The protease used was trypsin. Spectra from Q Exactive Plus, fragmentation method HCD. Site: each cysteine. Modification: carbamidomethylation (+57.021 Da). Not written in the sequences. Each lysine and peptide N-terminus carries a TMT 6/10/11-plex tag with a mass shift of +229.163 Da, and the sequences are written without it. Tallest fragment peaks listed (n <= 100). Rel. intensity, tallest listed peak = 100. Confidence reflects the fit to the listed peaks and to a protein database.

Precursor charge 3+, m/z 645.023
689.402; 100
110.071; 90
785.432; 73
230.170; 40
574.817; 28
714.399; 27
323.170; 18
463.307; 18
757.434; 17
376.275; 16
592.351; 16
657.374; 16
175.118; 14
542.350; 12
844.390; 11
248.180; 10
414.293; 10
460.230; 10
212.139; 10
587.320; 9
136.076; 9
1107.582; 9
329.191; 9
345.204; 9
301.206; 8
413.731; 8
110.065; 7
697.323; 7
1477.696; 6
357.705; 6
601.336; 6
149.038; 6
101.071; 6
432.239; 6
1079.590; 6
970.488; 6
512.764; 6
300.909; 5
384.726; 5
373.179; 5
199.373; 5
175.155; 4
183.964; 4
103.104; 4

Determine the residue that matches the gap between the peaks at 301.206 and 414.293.
Taking the difference yields 113.087, in agreement with leucine or isoleucine (L/I), residue mass 113.084.

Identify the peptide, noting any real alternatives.
ALQDGAPPQHPESK - confident

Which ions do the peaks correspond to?
101.071 -> imm Q, 110.071 -> imm H, 230.170 -> cleaved tag, 301.206 -> b1, 323.170 -> internal PPQ, 345.204 -> y4²⁺, 376.275 -> y1, 413.731 -> y5²⁺, 414.293 -> b2, 460.230 -> internal PPQH, 463.307 -> y2, 542.350 -> b3, 574.817 -> y8²⁺, 592.351 -> y3, 601.336 -> y9-H2O²⁺, 657.374 -> b4, 689.402 -> y4, 714.399 -> b5, 757.434 -> a6, 785.432 -> b6

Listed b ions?
b1, b2, b3, b4, b5 and b6.

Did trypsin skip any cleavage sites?
No.

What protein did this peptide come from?
Deoxyguanosine kinase (DGUOK, A0A8V0ZF03), residues 282 to 295.

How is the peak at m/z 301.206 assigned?
The ion b1 accounts for m/z 301.206: the first residue (A), charge 1+.